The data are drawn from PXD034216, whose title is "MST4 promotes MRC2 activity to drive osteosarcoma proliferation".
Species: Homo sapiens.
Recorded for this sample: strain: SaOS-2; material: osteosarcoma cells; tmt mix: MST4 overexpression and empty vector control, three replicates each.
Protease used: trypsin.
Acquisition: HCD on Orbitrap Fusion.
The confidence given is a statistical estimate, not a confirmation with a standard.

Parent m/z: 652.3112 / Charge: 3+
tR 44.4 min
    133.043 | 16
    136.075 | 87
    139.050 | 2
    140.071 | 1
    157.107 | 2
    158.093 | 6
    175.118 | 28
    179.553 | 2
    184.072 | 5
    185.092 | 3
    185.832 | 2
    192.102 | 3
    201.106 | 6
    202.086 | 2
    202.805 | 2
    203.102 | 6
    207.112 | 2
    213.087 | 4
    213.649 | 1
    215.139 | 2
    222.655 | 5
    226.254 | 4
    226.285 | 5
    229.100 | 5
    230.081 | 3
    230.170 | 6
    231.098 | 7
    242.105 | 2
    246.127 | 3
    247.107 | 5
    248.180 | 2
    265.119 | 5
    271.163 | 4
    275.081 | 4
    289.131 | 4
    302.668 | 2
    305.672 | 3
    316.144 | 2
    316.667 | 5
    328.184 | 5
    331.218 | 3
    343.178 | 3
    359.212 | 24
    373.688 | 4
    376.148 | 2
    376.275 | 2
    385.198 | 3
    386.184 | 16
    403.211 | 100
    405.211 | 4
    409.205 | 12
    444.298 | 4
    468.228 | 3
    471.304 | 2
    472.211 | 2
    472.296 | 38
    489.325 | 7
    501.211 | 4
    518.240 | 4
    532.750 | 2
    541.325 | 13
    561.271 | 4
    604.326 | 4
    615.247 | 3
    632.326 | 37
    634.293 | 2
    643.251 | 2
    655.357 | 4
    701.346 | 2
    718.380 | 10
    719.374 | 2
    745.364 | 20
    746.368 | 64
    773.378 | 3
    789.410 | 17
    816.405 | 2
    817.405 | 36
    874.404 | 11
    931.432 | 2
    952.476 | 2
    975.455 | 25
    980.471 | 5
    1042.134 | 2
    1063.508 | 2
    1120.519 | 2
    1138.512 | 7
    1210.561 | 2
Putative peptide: (+229.16)-EIC(+57.02)NAYTELNDPMR (prob. 99%)
Modifications: a TMT 6/10/11-plex tag on the N-terminus and carbamidomethylation on C3
Molecular formula: C79[13C]4H132N21[15N]O28S2
Intensity explained: 79%
Bonds covered: 11 of 13
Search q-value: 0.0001
Protein match: Lysine--tRNA ligase (KARS1, Q15046)
Residues the ladder does not order: L9-N10, P12-M13
Fragment matches:
175.118 → y1 +R
403.211 → y3 +PM
518.240 → y4 +D
745.364 → y6 +LN
874.404 → y7 +E
975.455 → y8 +T
1138.512 → y9 +Y
359.212 → b1 +(+229.16)-E
472.296 → b2 +I
632.326 → b3 +C(+57.02)
746.368 → b4 +N
817.405 → b5 +A
980.471 → b6 +Y
1210.561 → b8 +TE
157.107 → y1-H2O
158.093 → y1-NH3
289.131 → y2-NH3
385.198 → y3-H2O
386.184 → y3-NH3
501.211 → y4-NH3
1063.508 → b7-H2O
331.218 → a1
444.298 → a2
604.326 → a3
789.410 → a5
952.476 → a6
185.092 → int. DP-CO
201.106 → int. PM-CO
203.102 → int. TE-CO
213.087 → int. DP
229.100 → int. PM
231.098 → int. TE
247.107 → int. YT-H2O
265.119 → int. YT
275.081 → int. C(+57.02)N
133.043 → immonium C(cam)
136.075 → immonium Y
230.170 → cleaved tag